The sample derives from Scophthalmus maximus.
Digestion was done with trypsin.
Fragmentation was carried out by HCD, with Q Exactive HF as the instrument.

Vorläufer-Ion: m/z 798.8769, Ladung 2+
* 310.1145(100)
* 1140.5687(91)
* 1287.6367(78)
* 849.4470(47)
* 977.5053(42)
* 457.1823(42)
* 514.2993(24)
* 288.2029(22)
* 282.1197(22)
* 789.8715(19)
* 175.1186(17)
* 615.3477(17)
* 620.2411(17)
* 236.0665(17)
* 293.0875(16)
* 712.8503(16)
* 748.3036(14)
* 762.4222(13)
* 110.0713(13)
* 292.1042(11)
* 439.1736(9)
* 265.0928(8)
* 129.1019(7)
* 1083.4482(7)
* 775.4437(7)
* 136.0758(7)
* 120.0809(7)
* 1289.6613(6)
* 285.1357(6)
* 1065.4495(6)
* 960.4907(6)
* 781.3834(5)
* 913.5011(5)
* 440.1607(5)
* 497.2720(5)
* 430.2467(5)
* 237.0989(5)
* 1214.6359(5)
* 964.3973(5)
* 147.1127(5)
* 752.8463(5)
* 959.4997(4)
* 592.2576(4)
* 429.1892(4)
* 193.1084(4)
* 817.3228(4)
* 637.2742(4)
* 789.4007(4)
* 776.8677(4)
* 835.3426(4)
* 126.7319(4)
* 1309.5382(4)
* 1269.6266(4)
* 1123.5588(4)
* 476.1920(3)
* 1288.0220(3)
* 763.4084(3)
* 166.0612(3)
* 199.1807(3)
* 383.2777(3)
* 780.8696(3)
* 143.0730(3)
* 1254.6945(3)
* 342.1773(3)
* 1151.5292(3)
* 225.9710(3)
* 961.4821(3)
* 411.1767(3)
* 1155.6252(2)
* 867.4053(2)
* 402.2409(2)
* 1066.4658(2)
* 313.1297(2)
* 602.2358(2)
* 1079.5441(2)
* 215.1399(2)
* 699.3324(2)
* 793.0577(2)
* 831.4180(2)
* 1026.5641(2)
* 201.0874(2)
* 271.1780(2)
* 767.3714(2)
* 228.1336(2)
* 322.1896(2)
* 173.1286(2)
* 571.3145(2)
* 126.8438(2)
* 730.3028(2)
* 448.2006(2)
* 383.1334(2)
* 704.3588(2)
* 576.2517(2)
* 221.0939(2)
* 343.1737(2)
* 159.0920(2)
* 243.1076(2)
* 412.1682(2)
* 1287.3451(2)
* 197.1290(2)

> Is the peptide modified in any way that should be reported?
Yes, the peptide carries carbamidomethylation on the N-terminus.

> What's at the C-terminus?
R (arginine).

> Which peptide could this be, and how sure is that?
(cam)-DHFYQSFTPEIR [0.85]

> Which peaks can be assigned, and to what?
b2 (310.1145) | y9 (1140.5687) | y10 (1287.6367) | y7 (849.4470) | y8 (977.5053) | b3 (457.1823) | y4 (514.2993) | y2 (288.2029) | a2 (282.1197) | parent-H2O^2 (789.8715) | y1 (175.1186) | y5 (615.3477) | b4 (620.2411) | y11^2 (712.8503) | b5 (748.3036) | y6 (762.4222) | H immonium (110.0713) | b2-H2O (292.1042) | b3-H2O (439.1736) | b8 (1083.4482) | Y immonium (136.0758) | F immonium (120.0809) | internal HF (285.1357) | b8-H2O (1065.4495) | y4-NH3 (497.2720) | b7-H2O (964.3973) | y8-H2O (959.4997) | a3 (429.1892) | b6-H2O (817.3228) | b6 (835.3426) | b10 (1309.5382) | y10-H2O (1269.6266) | b4-H2O (602.2358) | y2-NH3 (271.1780) | internal HFY (448.2006)

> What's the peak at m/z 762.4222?
m/z: 762.4222 | Ion: y6 | Description: the last 6 residues (FTPEIR), charge 1+